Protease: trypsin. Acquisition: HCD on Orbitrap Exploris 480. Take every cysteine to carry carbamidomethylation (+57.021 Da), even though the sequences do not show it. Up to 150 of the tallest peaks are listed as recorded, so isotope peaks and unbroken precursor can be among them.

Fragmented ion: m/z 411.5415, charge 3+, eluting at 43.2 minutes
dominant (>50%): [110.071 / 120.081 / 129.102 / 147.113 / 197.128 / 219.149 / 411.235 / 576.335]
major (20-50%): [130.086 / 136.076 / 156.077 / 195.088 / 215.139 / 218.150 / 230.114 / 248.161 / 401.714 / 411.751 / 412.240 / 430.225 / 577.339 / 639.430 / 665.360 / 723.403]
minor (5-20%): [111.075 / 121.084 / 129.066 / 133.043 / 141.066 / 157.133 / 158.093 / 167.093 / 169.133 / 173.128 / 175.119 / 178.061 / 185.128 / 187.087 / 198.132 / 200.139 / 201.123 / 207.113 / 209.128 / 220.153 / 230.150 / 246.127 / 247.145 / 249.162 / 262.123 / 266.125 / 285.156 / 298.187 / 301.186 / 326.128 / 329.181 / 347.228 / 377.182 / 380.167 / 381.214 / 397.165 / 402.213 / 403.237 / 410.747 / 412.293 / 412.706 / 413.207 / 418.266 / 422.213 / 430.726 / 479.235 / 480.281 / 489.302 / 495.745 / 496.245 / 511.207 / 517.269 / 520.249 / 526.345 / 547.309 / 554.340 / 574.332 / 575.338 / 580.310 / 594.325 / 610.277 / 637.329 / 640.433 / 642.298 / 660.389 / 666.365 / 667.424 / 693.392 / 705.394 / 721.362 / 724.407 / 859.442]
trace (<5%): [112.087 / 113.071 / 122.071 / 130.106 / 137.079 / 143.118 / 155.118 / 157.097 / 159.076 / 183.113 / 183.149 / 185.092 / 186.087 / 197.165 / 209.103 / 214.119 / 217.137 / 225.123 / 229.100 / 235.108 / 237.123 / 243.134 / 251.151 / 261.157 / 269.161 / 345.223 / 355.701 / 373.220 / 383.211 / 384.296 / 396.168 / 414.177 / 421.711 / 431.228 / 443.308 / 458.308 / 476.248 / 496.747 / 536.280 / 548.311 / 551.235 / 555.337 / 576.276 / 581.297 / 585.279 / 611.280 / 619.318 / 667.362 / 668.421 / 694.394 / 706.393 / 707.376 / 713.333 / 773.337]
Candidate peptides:
1. ELMGHANVYAK (0.99)
Monoisotopic mass: 1231.6019 Da; Mass error: +0.6 ppm; Explained intensity: 32%; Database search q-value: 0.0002; Residues the ladder does not order: E1-L2
Assignments:
110.071: imm H
129.102: y1-H2O
147.113: y1
136.076: imm Y
430.225: y8++
665.360: y6
130.086: y1-NH3
401.714: y7++
215.139: a2
218.150: y2
495.745: y9++
381.214: y3
496.245: y9++ M+1
402.213: y7++ M+1
430.726: y8++ M+1
666.365: y6 M+1
377.182: NVY internal
326.128: MGH internal
859.442: y8
594.325: y5
200.139: y2-H2O
285.156: ANV internal
266.125: GHA internal
422.213: HANV internal
380.167: GHAN internal
201.123: y2-NH3
480.281: y4
397.165: MGHA internal
111.075: imm H M+1
431.228: y8++ M+2
137.079: imm Y M+1
225.123: b2-H2O
130.106: y1-H2O M+1
421.711: y8-NH3++
496.747: y9++ M+2
243.134: b2